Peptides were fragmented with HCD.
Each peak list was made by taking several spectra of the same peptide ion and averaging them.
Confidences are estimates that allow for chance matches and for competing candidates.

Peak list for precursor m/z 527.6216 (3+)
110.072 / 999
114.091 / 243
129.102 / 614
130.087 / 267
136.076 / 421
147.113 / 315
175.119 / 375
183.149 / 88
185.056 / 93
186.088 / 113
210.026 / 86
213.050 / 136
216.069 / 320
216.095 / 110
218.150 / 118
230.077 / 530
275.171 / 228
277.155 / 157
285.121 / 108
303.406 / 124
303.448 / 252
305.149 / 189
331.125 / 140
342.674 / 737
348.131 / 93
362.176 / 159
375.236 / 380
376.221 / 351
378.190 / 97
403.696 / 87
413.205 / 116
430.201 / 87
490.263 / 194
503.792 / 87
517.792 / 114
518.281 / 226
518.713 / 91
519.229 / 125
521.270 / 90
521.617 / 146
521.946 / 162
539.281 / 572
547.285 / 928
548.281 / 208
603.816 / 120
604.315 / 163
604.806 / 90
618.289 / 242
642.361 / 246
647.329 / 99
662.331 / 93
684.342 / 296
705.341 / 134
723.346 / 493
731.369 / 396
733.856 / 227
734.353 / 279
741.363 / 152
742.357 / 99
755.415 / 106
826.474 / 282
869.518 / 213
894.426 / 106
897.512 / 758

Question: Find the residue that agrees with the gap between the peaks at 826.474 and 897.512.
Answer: The gap equals 71.038 and corresponds to alanine (A), which has a residue mass of 71.037.

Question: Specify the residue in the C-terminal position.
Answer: Arginine, written R.

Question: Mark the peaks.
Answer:
110.072 → Imm-H
175.119 → y_1
342.674 → y_6 2+
375.236 → y_3
378.190 → y_7 2+
430.201 → b_4
490.263 → y_4
517.792 → b_10 2+
518.281 → y_10-NH3 2+
521.617 → parent-H2O 3+
521.946 → parent-NH3 3+
547.285 → y_5
548.281 → y_5 isotope
603.816 → b_12 2+
604.315 → b_12 2+ isotope
604.806 → b_12 2+ 2nd isotope
642.361 → b_6
647.329 → b_13 2+
684.342 → y_6
826.474 → b_8
869.518 → a_9
897.512 → b_9

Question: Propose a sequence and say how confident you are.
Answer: SGERVIIAAHGN[Deamidated]SLR (0.99)